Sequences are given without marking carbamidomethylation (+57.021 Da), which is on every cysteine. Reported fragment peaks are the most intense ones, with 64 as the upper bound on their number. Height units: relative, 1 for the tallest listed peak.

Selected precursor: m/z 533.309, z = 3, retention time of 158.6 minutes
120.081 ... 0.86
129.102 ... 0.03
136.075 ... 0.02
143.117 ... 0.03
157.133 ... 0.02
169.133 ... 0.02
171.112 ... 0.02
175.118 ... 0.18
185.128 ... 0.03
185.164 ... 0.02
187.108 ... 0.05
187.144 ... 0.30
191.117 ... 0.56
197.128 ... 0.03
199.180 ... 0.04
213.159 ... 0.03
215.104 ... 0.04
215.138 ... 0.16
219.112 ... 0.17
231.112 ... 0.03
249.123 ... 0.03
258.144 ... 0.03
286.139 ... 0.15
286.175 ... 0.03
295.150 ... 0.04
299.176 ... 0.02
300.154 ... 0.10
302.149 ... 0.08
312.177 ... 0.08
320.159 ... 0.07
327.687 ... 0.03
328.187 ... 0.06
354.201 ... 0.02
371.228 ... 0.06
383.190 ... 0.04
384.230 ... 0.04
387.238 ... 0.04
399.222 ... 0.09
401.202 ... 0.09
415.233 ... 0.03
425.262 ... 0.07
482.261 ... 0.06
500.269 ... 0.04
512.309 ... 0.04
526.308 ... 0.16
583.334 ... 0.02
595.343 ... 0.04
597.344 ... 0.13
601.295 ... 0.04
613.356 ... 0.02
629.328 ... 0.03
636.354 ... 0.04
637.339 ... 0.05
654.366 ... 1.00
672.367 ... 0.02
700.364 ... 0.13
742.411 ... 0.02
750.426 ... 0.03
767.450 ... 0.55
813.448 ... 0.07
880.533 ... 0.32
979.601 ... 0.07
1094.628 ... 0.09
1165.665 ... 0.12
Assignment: AFTLADVLLGATLHR (99%)
Chemical formula: C73H120N20O20
Calculated monoisotopic mass: 1596.8988 Da
Matched intensity: 92%
Bonds covered: 13 of 14
Protein match: Ganglioside-induced differentiation-associated protein 1-like 1 (Gdap1l1, Q8VE33)
Position in protein: 268-282
Taxon: Mus musculus
Observed mass: 1596.905 Da
Peptide ends: one end was not made by the enzyme
Fragment annotation: 120.08 = immonium F | 143.12 = internal LG-CO | 157.13 = internal LA-CO | 171.11 = internal LG | 175.12 = y1 | 185.13 = internal LA | 185.16 = internal VL-CO | 187.11 = internal DV-CO | 187.14 = internal TL-CO | 191.12 = a2 | 197.13 = internal TL-H2O | 213.16 = internal VL | 215.10 = internal DV | 215.14 = internal TL | 219.11 = b2 | 231.11 = internal FT-H2O | 249.12 = internal FT | 286.14 = internal ADV | 286.18 = internal TLA | 295.15 = y2-NH3 | 299.18 = y5++ | 300.15 = internal LAD | 302.15 = b3-H2O | 312.18 = y2 | 320.16 = b3 | 327.69 = y6++ | 328.19 = internal DVL | 384.23 = y7++ | 399.22 = internal LADV | 401.20 = internal TLAD | 415.23 = b4-H2O | 425.26 = y3 | 526.31 = y4 | 583.33 = y11++ | 597.34 = y5 | 601.30 = b6-H2O | 636.35 = y6-H2O | 637.34 = y6-NH3 | 654.37 = y6 | 700.36 = b7-H2O | 750.43 = y7-NH3 | 767.45 = y7 | 813.45 = b8-H2O | 880.53 = y8 | 979.60 = y9 | 1094.63 = y10 | 1165.67 = y11

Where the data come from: Derived from Mus musculus. Sample details: genotype: wild type. Proteolysis: trypsin. These are HCD spectra acquired on Q Exactive Plus.